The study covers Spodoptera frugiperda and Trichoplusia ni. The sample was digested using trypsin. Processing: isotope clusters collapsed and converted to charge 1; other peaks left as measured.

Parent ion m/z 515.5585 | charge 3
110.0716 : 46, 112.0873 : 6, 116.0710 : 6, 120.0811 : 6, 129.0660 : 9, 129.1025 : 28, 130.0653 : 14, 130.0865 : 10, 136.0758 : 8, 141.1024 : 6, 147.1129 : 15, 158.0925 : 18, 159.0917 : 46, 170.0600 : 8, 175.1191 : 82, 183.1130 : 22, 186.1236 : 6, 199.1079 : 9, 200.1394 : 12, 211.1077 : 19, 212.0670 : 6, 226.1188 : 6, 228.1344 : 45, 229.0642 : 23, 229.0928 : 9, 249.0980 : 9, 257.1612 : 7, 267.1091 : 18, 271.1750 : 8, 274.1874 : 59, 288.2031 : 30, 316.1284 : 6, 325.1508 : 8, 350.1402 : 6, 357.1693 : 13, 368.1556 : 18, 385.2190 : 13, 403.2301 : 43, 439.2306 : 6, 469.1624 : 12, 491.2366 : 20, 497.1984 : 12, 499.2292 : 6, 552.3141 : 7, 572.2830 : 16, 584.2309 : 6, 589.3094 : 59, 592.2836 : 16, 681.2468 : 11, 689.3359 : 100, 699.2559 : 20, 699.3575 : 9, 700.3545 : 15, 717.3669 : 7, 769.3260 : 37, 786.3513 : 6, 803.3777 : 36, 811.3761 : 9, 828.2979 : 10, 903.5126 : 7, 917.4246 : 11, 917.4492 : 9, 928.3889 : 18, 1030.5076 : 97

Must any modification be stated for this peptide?
No reportable modification.

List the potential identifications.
{"TEHESDEQWEVR": "99%"}

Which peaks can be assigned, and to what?
mz,ion
175.12,y1
274.19,y2
403.23,y3
589.31,y4
717.37,y5
368.16,b3
497.20,b4
584.23,b5
699.26,b6
828.30,b7
158.09,y1-NH3
257.16,y2-NH3
385.22,y3-H2O
572.28,y4-NH3
699.36,y5-H2O
681.25,b6-H2O
110.07,imm(H)
112.09,imm(R-NH3)
159.09,imm(W)